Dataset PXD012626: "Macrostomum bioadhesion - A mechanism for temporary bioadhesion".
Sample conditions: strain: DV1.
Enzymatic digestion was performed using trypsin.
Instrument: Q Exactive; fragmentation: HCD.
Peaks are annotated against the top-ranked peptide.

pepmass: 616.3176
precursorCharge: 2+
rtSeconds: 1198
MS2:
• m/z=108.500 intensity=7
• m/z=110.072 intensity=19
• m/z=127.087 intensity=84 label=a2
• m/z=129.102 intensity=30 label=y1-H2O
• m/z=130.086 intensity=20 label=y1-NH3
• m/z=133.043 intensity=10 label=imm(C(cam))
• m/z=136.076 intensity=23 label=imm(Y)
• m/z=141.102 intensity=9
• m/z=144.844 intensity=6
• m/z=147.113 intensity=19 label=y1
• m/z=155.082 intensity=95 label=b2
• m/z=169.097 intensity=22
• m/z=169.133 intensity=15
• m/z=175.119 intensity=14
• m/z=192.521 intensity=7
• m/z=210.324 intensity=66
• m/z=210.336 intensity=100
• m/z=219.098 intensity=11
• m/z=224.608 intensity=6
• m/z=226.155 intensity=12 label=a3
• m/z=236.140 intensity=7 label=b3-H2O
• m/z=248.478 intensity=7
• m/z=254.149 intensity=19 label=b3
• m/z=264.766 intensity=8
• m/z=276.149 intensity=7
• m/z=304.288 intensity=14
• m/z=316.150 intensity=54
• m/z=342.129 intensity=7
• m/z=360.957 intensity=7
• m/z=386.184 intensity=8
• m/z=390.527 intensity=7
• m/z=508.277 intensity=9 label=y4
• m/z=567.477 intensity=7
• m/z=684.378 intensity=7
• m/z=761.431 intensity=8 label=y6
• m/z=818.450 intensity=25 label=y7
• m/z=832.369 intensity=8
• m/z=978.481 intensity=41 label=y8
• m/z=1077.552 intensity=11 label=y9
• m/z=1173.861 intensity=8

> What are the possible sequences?
#1 GPVC(cam)GPRPTYK: almost certain

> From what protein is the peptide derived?
Calponin (BOX15_Mlig024485g1, A0A267EGI1), residues 150 to 160; number of other genes with the same peptide: 5.

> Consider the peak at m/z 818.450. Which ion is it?
m/z 818.450 is identified as y7, representing the last 7 residues (GPRPTYK), charge 1+.